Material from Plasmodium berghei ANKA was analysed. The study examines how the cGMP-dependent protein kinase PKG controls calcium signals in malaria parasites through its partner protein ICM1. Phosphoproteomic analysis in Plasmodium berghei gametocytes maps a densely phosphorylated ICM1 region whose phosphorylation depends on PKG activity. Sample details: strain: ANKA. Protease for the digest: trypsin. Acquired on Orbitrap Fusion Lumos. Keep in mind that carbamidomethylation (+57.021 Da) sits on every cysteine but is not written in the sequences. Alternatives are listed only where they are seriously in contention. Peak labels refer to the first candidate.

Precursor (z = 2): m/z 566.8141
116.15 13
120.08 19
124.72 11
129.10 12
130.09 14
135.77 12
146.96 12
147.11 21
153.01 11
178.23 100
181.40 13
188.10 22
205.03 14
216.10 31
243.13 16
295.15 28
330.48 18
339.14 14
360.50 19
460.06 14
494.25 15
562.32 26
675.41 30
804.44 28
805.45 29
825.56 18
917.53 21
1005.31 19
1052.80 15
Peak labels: 147.11 -> y1, 562.32 -> y5, 675.41 -> y6, 804.44 -> y7, 917.53 -> y8, 216.10 -> b2, 129.10 -> y1-H2O, 130.09 -> y1-NH3, 188.10 -> a2, 805.45 -> y7 M+1
Best match: NTLELSTNIK - firm, 99%
Modified residues: none | Molecular formula: C48H85N13O18 | Theoretical neutral mass: 1131.6136 Da | From protein: Uncharacterized protein (PBANKA_1134500, A0A509AMD1) | Taxon: Plasmodium berghei | Residues whose order the peaks leave open: N1-T2, S6-I9